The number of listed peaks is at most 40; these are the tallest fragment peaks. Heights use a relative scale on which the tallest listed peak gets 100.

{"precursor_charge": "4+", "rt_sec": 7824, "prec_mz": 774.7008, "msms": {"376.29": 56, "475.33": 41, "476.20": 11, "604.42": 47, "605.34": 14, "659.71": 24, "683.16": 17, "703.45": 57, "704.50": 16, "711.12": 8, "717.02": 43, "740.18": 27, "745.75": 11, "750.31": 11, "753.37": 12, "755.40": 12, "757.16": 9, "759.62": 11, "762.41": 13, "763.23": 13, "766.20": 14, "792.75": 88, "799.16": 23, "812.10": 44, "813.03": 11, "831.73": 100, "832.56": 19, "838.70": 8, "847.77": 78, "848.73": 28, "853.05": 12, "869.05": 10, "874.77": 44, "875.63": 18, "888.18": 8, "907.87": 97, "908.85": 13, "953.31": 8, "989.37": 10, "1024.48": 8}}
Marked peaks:
376.29	y1 +K[TMT6plex]
475.33	y2 +V
604.42	y3 +E
703.45	y4 +V
812.10	b11(2+)
847.77	b12(2+) +A
953.31	b14(2+) +PN
1024.48	b16(2+) +AA
755.40	b2-H2O
838.70	b12-H2O(2+)
476.20	y2 iso1
605.34	y3 iso1
704.50	y4 iso1
First choice: [TMT6plex]-WK[TMT6plex]PLQGVGNLAAPNAATSSAVEVK[TMT6plex]
Match confidence: 90%
PTMs: a TMT 6/10/11-plex tag on the N-terminus, a TMT 6/10/11-plex tag on K2 and a TMT 6/10/11-plex tag on K24
Molecular formula: C131[13C]12H234N33[15N]3O39
Precursor error: -0.2 ppm
Intensity explained: 37%
Cleavages seen: 8 of 23
From protein: NK-tumor recognition protein (NKTR, P30414)
Protein positions: 1226-1249
Taxon: Homo sapiens
Precursor neutral mass: 3094.774 Da
Residues whose order the peaks leave open: W1-A11, P13-N14, T17-A20

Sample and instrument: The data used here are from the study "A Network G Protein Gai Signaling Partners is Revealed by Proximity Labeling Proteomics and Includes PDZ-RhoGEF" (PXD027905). Sample source (organism): Homo sapiens. Peptides were produced with trypsin as the protease. The instrument in this experiment was Orbitrap Fusion; ions were fragmented by CID. Fragment masses are of low resolution, good to about 0.5 m/z.